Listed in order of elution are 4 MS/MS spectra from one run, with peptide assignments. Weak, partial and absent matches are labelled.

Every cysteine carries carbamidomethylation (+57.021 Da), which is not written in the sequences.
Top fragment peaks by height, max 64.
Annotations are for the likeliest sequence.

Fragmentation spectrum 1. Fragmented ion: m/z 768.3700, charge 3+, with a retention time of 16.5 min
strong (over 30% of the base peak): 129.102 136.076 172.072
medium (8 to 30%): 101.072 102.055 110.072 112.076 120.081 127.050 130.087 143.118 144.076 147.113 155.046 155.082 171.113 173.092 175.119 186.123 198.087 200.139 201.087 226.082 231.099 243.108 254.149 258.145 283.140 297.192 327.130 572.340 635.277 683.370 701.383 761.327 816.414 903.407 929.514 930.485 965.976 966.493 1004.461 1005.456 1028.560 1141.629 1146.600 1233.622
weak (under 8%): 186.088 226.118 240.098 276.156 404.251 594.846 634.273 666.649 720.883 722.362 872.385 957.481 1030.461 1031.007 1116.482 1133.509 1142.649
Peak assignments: immonium E 102.055 | y1-H2O 129.102 | y1-NH3 130.087 | a2 144.076 | y1 147.113 | b2-NH3 155.046 | b2 172.072 | b3-NH3 226.082 | b3 243.108 | y2-H2O 258.145 | y2 276.156 | internal-PAK 297.192 | y3 404.251 | y5 572.340 | y6-H2O 683.370 | y6 701.383 | y7 816.414 | y18-NH3^2+ 957.481 | y18^2+ 965.976 | b20-NH3^2+ 1005.456 | y9 1028.560
Putative IDs: {"GNAEGSSDEEGKLVIDEPAKEK isolated at M+1": "90%"}
Modifications: none | Elemental formula: C95H156N26O40

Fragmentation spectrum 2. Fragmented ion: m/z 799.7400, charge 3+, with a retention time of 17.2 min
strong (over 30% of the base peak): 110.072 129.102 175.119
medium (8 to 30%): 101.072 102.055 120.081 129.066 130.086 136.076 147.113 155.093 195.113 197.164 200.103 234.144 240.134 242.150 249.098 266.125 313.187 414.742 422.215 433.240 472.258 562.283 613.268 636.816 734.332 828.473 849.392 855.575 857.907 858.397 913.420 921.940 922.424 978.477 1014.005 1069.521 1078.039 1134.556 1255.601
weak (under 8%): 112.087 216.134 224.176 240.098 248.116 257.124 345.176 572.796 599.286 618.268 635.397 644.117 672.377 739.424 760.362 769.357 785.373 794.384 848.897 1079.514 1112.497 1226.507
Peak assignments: immonium Q 101.072 | immonium E 102.055 | immonium R-NH3 112.087 | y1 175.119 | b2-H2O 224.176 | internal-AQG 257.124 | internal-IQA 313.187 | y7^2+ 414.742 | y8^2+ 472.258 | y11^2+ 636.816 | y6 672.377 | y14-NH3^2+ 785.373 | y7 828.473 | y15-H2O^2+ 848.897 | y15-NH3^2+ 849.392 | y15^2+ 857.907 | y16-NH3^2+ 913.420 | y16^2+ 921.940 | y17^2+ 978.477 | y18^2+ 1014.005 | y19-NH3^2+ 1069.521 | y19^2+ 1078.039 | y20^2+ 1134.556 | y11-NH3 1255.601
Putative IDs: {"KIQALQQQADEAEDRAQGLQR isolated at M+1": "55%", "KIQ[+0.9840]ALQQQADEAEDRAQGLQR": "30%"}
A deamidated peptide is hard to tell from a heavier isotope of the unmodified one.

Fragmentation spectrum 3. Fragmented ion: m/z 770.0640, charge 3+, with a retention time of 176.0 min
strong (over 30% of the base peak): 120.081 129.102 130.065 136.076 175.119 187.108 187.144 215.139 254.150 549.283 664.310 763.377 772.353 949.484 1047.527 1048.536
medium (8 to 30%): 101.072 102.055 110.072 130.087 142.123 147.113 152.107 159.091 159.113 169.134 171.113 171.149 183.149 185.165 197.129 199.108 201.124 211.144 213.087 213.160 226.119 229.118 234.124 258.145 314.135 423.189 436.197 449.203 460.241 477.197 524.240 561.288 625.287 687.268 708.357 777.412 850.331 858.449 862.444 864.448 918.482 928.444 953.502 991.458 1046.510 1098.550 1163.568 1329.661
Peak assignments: immonium F 120.081 | internal-VS-CO 159.113 | internal-PT-CO 171.113 | y1 175.119 | internal-VS 187.108 | a2 187.144 | b2-H2O 197.129 | internal-PT 199.108 | internal-DL-CO 201.124 | b2 215.139 | internal-DL 229.118 | b3-H2O 254.150 | y3 436.197 | y4 549.283 | y5 664.310 | y6 763.377 | b7 777.412 | y7 862.444 | y8 949.484 | y17^2+ 953.502 | y19^2+ 1047.527 | y9 1048.536 | y10 1163.568
Putative IDs: {"LTGMAFRVPTAN[+0.9840]VSVVDLTCR": "99%"}
Modifications: deamidation on N12 | Elemental formula: C99H166N28O31S2

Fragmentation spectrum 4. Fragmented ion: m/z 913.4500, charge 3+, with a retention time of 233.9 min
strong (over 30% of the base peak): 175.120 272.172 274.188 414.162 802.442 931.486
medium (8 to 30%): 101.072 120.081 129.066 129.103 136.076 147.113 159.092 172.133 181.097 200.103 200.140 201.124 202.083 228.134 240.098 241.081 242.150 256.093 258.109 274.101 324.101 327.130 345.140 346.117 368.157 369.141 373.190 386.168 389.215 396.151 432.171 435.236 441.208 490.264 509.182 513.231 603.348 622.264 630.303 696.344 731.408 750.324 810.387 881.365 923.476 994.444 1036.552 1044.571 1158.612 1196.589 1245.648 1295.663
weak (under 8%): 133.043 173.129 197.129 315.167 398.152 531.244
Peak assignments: immonium Q 101.072 | immonium C(cam) 133.043 | immonium Y 136.076 | internal-IS-CO 173.129 | y1 175.120 | internal-AQ 200.103 | internal-NL-CO 200.140 | internal-IS 201.124 | internal-SN 202.083 | internal-NL 228.134 | internal-QE-H2O 240.098 | internal-QL 242.150 | internal-QE 258.109 | y2 274.188 | internal-ISN 315.167 | b2 324.101 | internal-CGQ 346.117 | internal-QEQ-H2O 368.157 | internal-LQM 373.190 | internal-QEQ 386.168 | y3 389.215 | y4 490.264 | b4 509.182 | y5 603.348 | b5 622.264 | y6 731.408 | b6 750.324 | y7 802.442 | b7 881.365 | y8 931.486 | b8 994.444 | y9 1044.571 | y10 1158.612 | y11 1245.648
Putative IDs: {"YCGQLQMIQEQISNLEAQITDVR isolated at M+1": "90%"}
Modifications: only the fixed ones | Elemental formula: C115H189N33O40S2

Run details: The sample was sourced from Homo sapiens. Conditions of this sample: material: peripheral blood mononuclear cells; treatment: inflammatory stimulation; extract: cytoplasmic protein fraction; method: Q Exactive, shotgun LC-MS/MS. The proteins were cleaved with trypsin. Which fragmentation method? HCD.